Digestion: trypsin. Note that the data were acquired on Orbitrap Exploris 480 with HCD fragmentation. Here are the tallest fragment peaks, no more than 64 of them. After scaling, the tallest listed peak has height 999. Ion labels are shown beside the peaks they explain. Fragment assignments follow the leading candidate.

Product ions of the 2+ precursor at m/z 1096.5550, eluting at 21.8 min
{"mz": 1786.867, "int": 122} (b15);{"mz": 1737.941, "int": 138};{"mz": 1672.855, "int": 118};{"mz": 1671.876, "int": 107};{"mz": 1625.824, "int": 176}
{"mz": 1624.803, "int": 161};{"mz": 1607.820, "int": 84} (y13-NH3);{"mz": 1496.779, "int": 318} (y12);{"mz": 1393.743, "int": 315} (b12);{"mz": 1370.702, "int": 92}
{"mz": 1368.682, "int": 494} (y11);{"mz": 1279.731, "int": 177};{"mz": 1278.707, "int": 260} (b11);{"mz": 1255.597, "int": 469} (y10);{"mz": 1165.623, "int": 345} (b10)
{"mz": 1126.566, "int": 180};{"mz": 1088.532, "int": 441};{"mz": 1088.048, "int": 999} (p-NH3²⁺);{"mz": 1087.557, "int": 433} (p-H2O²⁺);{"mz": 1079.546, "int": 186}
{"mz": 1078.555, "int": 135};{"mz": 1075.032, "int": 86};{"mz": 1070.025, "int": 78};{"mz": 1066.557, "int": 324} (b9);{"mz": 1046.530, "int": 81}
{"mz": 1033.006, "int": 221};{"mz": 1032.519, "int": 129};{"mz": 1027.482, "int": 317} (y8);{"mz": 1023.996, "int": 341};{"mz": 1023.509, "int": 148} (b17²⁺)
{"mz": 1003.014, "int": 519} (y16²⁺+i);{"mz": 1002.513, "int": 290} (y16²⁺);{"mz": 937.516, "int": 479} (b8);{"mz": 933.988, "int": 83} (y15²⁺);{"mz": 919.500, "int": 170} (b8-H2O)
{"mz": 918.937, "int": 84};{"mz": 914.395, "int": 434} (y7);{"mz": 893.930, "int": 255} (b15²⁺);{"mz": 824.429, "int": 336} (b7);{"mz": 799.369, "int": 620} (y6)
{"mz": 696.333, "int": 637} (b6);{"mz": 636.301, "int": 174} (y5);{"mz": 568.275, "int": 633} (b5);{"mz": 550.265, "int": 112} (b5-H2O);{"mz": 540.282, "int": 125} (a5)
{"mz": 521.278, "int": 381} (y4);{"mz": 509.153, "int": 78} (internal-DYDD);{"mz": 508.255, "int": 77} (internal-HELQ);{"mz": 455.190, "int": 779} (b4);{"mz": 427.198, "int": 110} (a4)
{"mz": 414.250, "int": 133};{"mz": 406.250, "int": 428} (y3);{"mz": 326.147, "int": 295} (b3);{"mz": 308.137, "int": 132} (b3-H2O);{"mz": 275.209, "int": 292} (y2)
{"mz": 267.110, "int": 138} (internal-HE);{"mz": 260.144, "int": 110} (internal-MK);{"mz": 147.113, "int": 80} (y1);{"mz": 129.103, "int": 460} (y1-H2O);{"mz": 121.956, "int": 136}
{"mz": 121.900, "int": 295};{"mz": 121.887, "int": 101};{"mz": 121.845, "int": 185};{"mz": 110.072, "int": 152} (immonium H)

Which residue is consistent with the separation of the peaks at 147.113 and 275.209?
The match is lysine (K): gap 128.096, residue mass 128.095.

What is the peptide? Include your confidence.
{"TSHELQKIEVIDYDDMKK": 0.99}

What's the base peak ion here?
At m/z 1088.048: p-NH3²⁺, corresponding to the whole peptide after loss of ammonia.

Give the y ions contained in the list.
y1, y2, y3, y4, y5, y6, y7, y8, y10, y11, y12, y15 and y16.

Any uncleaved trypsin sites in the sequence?
2, C-terminal to K7 and K17.

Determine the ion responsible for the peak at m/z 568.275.
At m/z 568.275 the ion is b5, which denotes the first 5 residues (TSHEL), charge 1+.